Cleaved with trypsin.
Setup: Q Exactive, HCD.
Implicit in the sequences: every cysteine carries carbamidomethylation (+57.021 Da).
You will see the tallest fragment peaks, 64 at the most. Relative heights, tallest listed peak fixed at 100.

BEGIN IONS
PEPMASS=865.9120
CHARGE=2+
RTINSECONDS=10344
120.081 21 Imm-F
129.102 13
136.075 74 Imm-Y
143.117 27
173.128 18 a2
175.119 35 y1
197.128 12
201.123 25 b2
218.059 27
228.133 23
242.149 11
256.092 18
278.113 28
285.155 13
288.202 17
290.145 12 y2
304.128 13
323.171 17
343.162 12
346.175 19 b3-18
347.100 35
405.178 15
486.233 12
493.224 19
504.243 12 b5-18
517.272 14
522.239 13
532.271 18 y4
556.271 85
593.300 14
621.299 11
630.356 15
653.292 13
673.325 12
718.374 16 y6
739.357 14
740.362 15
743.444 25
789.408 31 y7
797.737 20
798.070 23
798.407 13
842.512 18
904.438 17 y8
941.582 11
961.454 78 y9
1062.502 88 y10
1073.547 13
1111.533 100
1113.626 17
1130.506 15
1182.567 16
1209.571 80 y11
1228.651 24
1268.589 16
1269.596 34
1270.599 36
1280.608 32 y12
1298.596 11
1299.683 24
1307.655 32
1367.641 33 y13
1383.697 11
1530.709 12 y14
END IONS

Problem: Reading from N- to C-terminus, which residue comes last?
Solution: R = arginine.

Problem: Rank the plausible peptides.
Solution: {"VTYSAFTGDASVLEDR": "99%"}

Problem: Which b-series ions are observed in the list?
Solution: b2.